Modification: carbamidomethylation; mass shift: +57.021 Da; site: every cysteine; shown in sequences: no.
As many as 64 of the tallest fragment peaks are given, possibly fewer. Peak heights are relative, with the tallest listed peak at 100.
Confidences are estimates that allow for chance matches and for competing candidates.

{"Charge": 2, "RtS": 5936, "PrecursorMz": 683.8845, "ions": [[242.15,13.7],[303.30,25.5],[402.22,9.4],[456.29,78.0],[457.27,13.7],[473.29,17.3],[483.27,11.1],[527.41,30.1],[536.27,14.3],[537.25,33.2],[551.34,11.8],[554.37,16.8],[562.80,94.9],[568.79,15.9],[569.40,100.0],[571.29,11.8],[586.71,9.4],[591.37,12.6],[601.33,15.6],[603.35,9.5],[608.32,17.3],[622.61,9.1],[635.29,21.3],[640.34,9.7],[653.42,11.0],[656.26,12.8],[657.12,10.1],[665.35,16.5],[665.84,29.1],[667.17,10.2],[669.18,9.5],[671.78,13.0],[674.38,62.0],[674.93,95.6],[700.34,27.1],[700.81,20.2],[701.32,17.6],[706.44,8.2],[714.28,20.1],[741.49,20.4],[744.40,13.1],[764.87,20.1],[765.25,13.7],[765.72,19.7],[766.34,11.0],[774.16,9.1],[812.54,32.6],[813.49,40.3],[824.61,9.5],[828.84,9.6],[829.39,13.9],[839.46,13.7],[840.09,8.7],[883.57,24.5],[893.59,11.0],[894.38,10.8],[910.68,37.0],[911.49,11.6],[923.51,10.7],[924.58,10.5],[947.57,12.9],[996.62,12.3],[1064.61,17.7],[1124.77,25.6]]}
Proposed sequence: ELPDVVLQAVGAR
Confidence: 99%
Chemical formula: C60H103N17O19
Matched intensity: 32%
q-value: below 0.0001
Protein's organism: Prymnesium parvum
Stretches of unproven order: E1-L2, P3-V5, G11-R13
Fragment assignments: prec-H2O^2+ at 674.93 | y11^2+ at 562.80 | y8 at 813.49 | y11 at 1124.77 | y3 at 303.30 | b6-H2O at 635.29 | y7 at 714.28 | b10 at 1064.61 | y5 at 473.29 | b5 at 554.37 | y6 at 601.33 | b5-H2O at 536.27 | b9-H2O at 947.57 | b6 at 653.42 | y4 at 402.22

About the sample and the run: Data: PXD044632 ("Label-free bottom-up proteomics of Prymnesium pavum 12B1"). Sample source (organism): Prymnesium parvum. Sample conditions: strain: 12B1; material: lyophilized cell pellet; extract: tryptic peptides (urea/SDS lysate). The proteins had been digested by trypsin. Acquisition details: instrument Orbitrap Fusion, fragmentation CID. Fragment masses are of low resolution, good to about 0.5 m/z.